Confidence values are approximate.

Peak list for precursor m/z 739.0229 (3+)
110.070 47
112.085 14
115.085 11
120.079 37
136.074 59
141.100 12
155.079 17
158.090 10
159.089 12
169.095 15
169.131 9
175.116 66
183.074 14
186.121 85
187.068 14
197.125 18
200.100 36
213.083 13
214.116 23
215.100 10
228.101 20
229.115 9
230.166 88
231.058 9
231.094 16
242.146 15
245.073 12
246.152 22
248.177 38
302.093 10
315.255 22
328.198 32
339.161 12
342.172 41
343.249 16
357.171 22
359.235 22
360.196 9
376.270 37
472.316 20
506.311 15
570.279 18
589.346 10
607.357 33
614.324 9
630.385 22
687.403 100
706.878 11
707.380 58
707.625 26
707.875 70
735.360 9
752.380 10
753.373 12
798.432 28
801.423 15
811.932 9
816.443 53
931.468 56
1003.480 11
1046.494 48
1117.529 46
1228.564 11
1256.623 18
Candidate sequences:
  NVQLDVTEAQADDEGGTLIAR	99%
PTMs: none
Molecular formula: C91H151N27O37
Calculated mass: 2214.0764 Da
Mass error: -13.3 ppm
Intensity explained: 52%
Organism: Mus musculus
Residues whose order the peaks leave open: N1-V2, L4-D5, V6-Q10, G16-T17
Peak assignments: y1 = 175.116, y2 = 246.152, y3 = 359.235, y4 = 472.316, y6 = 630.385, y7 = 687.403, y8 = 816.443, y9 = 931.468, y10 = 1046.494, y11 = 1117.529, b2 = 214.116, b3 = 342.172, b5 = 570.279, y1-17 = 158.090, y8-18 = 798.432, y12-17 = 1228.564, b7-18 = 752.380, b7-17 = 753.373, a2 = 186.121, internal-AD = 187.068, internal-AQ = 200.100, internal-TE-18 = 213.083, internal-DV = 215.100, internal-LD = 229.115, internal-DD = 231.058, internal-TE = 231.094, internal-QL = 242.146, internal-DE = 245.073, internal-ADD = 302.093, internal-QLD = 357.171, R-17 immonium = 112.085

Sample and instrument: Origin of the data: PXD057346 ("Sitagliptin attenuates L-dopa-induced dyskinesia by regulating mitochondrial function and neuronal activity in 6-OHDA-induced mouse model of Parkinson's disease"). Biological source: Mus musculus. Sample details: run type: fraction series; material: striatum; mixed conditions: vehicle + L-dopa and sitagliptin + L-dopa; fraction: fraction 09. Cleavage enzyme: trypsin. Measured on Orbitrap Exploris 240 (HCD).